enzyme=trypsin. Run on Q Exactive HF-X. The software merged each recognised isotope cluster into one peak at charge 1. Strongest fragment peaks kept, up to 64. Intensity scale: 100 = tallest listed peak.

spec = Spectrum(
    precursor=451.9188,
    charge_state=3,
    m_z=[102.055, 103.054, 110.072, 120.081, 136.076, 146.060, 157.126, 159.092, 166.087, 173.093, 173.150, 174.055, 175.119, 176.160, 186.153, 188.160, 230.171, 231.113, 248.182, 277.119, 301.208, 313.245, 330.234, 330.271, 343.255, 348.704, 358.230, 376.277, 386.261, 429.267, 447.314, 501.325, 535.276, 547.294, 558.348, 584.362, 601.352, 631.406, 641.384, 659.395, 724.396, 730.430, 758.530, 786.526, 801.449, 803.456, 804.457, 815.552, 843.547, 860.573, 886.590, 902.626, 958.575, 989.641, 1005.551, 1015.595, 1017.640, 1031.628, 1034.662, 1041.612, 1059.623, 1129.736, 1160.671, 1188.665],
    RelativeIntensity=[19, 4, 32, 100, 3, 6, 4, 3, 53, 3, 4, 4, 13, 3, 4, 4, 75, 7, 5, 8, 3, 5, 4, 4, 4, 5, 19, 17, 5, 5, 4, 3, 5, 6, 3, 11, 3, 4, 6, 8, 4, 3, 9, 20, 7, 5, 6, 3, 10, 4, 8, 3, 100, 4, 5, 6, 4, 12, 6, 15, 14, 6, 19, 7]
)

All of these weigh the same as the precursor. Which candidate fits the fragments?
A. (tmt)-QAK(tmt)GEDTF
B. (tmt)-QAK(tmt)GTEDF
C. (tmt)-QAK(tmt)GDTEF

C - (tmt)-QAK(tmt)GDTEF. Per candidate, the matched b and y ions number 6 for A, 6 for B and 8 for C.

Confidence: 0.99
Fragment annotation: 958.575 b5, 120.081 F immonium, 230.171 whole tag, 166.087 y1, 786.526 b3, 102.055 E immonium, 1160.671 a7, 358.230 b1, 1041.612 b6-H2O, 1059.623 b6, 1031.628 a6, 843.547 b4, 758.530 a3, 277.119 y2-H2O, 1188.665 b7, 429.267 b2, 330.234 a1, 815.552 a4, 601.352 int AK(tmt)GD